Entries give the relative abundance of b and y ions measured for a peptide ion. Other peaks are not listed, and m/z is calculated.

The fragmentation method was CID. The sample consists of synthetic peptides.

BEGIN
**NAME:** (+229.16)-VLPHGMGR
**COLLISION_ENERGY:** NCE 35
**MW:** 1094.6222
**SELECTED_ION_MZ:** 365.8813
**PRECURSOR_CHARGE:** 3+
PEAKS
175.119 <8> <y1>
232.140 <3> <y2>
279.134 <5> <y5^2+>
327.661 <5> <y6^2+>
329.239 <11> <b1>
338.721 <42> <b4^2+>
384.203 <2> <y7^2+>
420.202 <100> <y4>
432.752 <3> <b6^2+>
442.323 <66> <b2>
461.263 <3> <b7^2+>
539.375 <27> <b3>
557.261 <15> <y5>
654.314 <2> <y6>
END

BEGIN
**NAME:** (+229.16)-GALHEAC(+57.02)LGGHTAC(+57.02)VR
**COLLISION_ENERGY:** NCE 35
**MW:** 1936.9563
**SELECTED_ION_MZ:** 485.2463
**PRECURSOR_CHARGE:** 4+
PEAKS
175.119 <3> <y1>
248.459 <4> <y6^3+>
267.466 <2> <y7^3+>
274.187 <3> <y2>
303.655 <3> <y5^2+>
304.690 <85> <b4^2+>
358.229 <9> <b2>
369.211 <100> <b5^2+>
372.185 <8> <y6^2+>
400.695 <1> <y7^2+>
401.190 <2> <y11^3+>
404.729 <32> <b6^2+>
429.206 <13> <y8^2+>
434.218 <11> <y3>
444.205 <3> <y12^3+>
444.894 <46> <b11^3+>
471.313 <83> <b3>
484.745 <1> <b7^2+>
489.891 <4> <y13^3+>
502.256 <3> <b13^3+>
505.255 <23> <y4>
527.586 <3> <y14^3+>
541.287 <7> <b8^2+>
555.599 <5> <b14^3+>
565.763 <20> <y10^2+>
569.797 <11> <b9^2+>
588.622 <7> <b15^3+>
598.308 <27> <b10^2+>
601.282 <50> <y11^2+>
606.303 <39> <y5>
608.372 <18> <b4>
665.803 <57> <y12^2+>
666.838 <26> <b11^2+>
734.333 <2> <y13^2+>
737.414 <1> <b5>
743.362 <2> <y6>
800.383 <2> <y7>
808.451 <2> <b6>
857.405 <6> <y8>
970.489 <2> <y9>
END

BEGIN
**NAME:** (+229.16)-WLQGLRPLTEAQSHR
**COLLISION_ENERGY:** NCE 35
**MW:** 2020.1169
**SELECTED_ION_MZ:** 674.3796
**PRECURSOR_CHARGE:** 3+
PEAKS
312.178 <3> <y2>
399.210 <8> <y3>
414.702 <5> <y7^2+>
416.250 <12> <b1>
471.244 <3> <y8^2+>
492.303 <48> <b6^2+>
519.770 <11> <y9^2+>
527.268 <6> <y4>
529.334 <9> <b2>
540.829 <12> <b7^2+>
597.371 <9> <b8^2+>
598.306 <23> <y5>
647.895 <14> <b9^2+>
654.363 <100> <y11^2+>
657.392 <30> <b3>
682.873 <3> <y12^2+>
712.417 <26> <b10^2+>
714.414 <9> <b4>
727.348 <6> <y6>
746.903 <9> <y13^2+>
747.935 <8> <b11^2+>
803.445 <24> <y14^2+>
811.964 <17> <b12^2+>
827.498 <11> <b5>
828.396 <14> <y7>
855.480 <26> <b13^2+>
924.010 <38> <b14^2+>
941.480 <3> <y8>
983.599 <3> <b6>
1038.533 <24> <y9>
1193.736 <6> <b8>
1194.634 <9> <y10>
END

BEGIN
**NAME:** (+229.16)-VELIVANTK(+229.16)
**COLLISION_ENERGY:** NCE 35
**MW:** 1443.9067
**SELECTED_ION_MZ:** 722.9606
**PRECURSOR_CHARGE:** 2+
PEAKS
329.239 <26> <b1>
376.276 <26> <y1>
458.281 <59> <b2>
477.323 <21> <y2>
558.845 <12> <y8^2+>
571.365 <82> <b3>
591.366 <46> <y3>
662.403 <87> <y4>
684.449 <100> <b4>
761.472 <98> <y5>
783.518 <62> <b5>
854.555 <38> <b6>
874.556 <55> <y6>
968.598 <13> <b7>
987.640 <44> <y7>
1069.646 <12> <b8>
1116.683 <52> <y8>
END

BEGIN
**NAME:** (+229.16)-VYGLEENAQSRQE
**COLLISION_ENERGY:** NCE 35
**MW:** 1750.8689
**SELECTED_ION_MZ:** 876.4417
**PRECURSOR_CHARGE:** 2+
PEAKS
276.119 <1> <y2>
329.239 <14> <b1>
359.678 <2> <y6^2+>
416.699 <2> <y7^2+>
432.220 <3> <y3>
492.302 <13> <b2>
519.252 <5> <y4>
545.742 <4> <y9^2+>
549.323 <12> <b3>
602.284 <13> <y10^2+>
630.794 <47> <y11^2+>
647.311 <8> <y5>
662.407 <16> <b4>
712.326 <5> <y12^2+>
718.348 <18> <y6>
738.886 <41> <b11^2+>
791.450 <33> <b5>
802.915 <100> <b12^2+>
832.391 <47> <y7>
920.493 <20> <b6>
961.433 <21> <y8>
1034.536 <14> <b7>
1090.476 <16> <y9>
1105.573 <14> <b8>
1203.560 <7> <y10>
1233.631 <11> <b9>
1260.582 <24> <y11>
1320.663 <4> <b10>
1423.645 <32> <y12>
1476.764 <2> <b11>
END

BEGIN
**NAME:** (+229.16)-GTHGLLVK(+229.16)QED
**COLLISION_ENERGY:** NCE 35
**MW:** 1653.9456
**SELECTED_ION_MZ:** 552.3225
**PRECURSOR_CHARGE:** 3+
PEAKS
263.087 <7> <y2>
291.664 <22> <b4^2+>
348.206 <40> <b5^2+>
388.239 <3> <b2>
391.146 <11> <y3>
404.748 <28> <b6^2+>
424.240 <2> <y5^2+>
454.282 <12> <b7^2+>
480.782 <5> <y6^2+>
525.298 <32> <b3>
537.324 <15> <y7^2+>
565.835 <2> <y8^2+>
582.320 <8> <b4>
632.911 <45> <b8^2+>
634.364 <100> <y9^2+>
684.888 <8> <y10^2+>
695.404 <8> <b5>
696.940 <5> <b9^2+>
748.404 <22> <y4>
761.461 <1> <b10^2+>
808.488 <3> <b6>
847.472 <14> <y5>
960.556 <5> <y6>
END

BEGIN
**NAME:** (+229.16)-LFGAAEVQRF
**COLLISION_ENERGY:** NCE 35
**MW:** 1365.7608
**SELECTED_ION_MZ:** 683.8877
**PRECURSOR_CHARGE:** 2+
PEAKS
322.187 <3> <y2>
343.254 <43> <b1>
450.246 <6> <y3>
490.323 <28> <b2>
547.344 <16> <b3>
549.314 <55> <y4>
601.348 <98> <b9^2+>
618.381 <34> <b4>
678.357 <2> <y5>
689.418 <20> <b5>
749.394 <12> <y6>
818.461 <100> <b6>
820.431 <14> <y7>
877.453 <57> <y8>
917.529 <34> <b7>
1024.521 <89> <y9>
1045.588 <18> <b8>
END

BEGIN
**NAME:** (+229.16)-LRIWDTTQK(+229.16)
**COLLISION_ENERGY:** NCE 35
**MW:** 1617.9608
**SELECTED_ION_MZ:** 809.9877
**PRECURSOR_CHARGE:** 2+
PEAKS
343.254 <2> <b1>
376.276 <9> <y1>
457.276 <5> <b5^2+>
499.355 <6> <b2>
504.334 <4> <y2>
605.382 <6> <y3>
612.439 <1> <b3>
622.353 <3> <b8^2+>
638.864 <3> <y8^2+>
706.430 <94> <y4>
798.519 <3> <b4>
821.457 <3> <y5>
913.546 <100> <b5>
1007.536 <6> <y6>
1120.620 <6> <y7>
1243.700 <8> <b8>
END

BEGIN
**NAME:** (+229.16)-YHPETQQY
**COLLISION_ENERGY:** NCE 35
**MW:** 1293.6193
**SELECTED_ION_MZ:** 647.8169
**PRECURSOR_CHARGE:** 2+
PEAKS
310.140 <9> <y2>
378.698 <5> <b4^2+>
393.234 <6> <b1>
429.221 <5> <b5^2+>
438.198 <5> <y3>
493.251 <30> <b6^2+>
530.292 <59> <b2>
539.246 <9> <y4>
557.280 <100> <b7^2+>
627.345 <3> <b3>
756.388 <28> <b4>
765.341 <35> <y6>
857.435 <11> <b5>
902.400 <2> <y7>
985.494 <26> <b6>
END

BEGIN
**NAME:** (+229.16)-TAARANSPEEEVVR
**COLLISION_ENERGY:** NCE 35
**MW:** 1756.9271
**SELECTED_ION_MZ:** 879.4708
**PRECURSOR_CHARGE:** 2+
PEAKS
274.187 <2> <y2>
331.218 <7> <b1>
373.256 <27> <y3>
402.255 <10> <b2>
451.256 <2> <b7^2+>
472.738 <1> <y8^2+>
473.292 <9> <b3>
499.783 <1> <b8^2+>
502.298 <48> <y4>
564.304 <12> <b9^2+>
629.393 <39> <b4>
631.341 <69> <y5>
643.328 <3> <y11^2+>
678.847 <3> <y12^2+>
693.347 <92> <b11^2+>
700.430 <6> <b5>
714.365 <11> <y13^2+>
742.881 <71> <b12^2+>
760.384 <3> <y6>
792.415 <53> <b13^2+>
814.473 <17> <b6>
857.436 <100> <y7>
901.505 <10> <b7>
944.468 <18> <y8>
998.558 <2> <b8>
1058.511 <14> <y9>
1127.601 <63> <b9>
1129.548 <44> <y10>
1256.643 <52> <b10>
1285.650 <1> <y11>
1356.687 <1> <y12>
1385.686 <44> <b11>
1427.724 <2> <y13>
1484.754 <15> <b12>
1583.823 <62> <b13>
END